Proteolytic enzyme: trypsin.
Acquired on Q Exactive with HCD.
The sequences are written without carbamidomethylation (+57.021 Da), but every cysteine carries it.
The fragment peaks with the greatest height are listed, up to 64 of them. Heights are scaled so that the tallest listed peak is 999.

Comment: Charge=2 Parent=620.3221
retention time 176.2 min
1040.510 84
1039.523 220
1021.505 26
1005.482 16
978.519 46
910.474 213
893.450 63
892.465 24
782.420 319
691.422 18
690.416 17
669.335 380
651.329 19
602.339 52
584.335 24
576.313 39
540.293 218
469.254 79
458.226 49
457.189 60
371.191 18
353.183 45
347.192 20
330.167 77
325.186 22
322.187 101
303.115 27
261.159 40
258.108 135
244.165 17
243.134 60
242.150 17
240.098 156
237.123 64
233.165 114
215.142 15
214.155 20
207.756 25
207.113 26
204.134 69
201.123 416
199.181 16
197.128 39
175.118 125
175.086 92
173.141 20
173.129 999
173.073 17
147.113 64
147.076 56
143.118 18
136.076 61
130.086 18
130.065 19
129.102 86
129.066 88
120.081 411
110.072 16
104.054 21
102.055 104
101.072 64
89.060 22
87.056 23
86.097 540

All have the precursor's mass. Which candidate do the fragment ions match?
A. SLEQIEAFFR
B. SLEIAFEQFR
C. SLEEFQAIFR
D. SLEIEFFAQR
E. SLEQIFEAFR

Answer: A, SLEQIEAFFR.

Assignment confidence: near certain, 99%
What each peak is: 173.129 a2, 86.097 imm L/I, 201.123 b2, 120.081 imm F, 669.335 y5, 782.420 y6, 1039.523 y8, 540.293 y4, 910.474 y7, 240.098 internal-EQ-H2O, 258.108 internal-EQ, 175.118 y1, 102.055 imm E, 322.187 y2, 469.254 y3, 330.167 b3, 101.072 imm Q, 893.450 y7-NH3, 243.134 internal-LE, 458.226 b4, 353.183 internal-LEQ-H2O, 1021.505 y8-H2O, 892.465 y7-H2O, 214.155 internal-QI-CO, 651.329 y5-H2O, 371.191 internal-LEQ, 242.150 internal-QI